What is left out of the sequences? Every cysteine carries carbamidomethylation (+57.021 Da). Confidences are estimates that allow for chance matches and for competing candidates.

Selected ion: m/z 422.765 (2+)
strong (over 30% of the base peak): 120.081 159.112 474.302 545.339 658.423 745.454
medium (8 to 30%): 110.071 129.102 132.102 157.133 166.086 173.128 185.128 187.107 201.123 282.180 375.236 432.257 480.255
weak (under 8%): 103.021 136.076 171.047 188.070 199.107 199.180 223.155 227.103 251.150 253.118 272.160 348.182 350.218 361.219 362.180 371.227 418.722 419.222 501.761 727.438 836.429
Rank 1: VSLAVSRL [0.99]
Modifications: none
Chemical formula: C37H69N11O11
Calculated monoisotopic mass: 843.5178 Da
Share of listed intensity explained: 68%
Cleavages seen: 6 of 7
Measured neutral mass: 843.515 Da
Peptide ends: one end was not made by the enzyme
Stretches of unproven order: S6-R7
Matched peaks: y1 (132.102); y3 (375.236); y4 (474.302); y5 (545.339); y6 (658.423); y7 (745.454); b2 (187.107); b4 (371.227); y7-H2O (727.438); b3-H2O (282.180); a2 (159.112); internal LA-CO (157.133); internal SL-CO (173.128); internal LA (185.128); internal SL (201.123); internal SLA (272.160)

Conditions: Taxon: Homo sapiens. Sample conditions: material: prefrontal cortex, sarkosyl-insoluble filament extract; clinical group: FTLD-TDP type C; extract: sarkosyl-insoluble, chymotrypsin digest; fraction: 4. The protein sample was treated with chymotrypsin for digestion. Run on Q Exactive Plus, fragmented with HCD.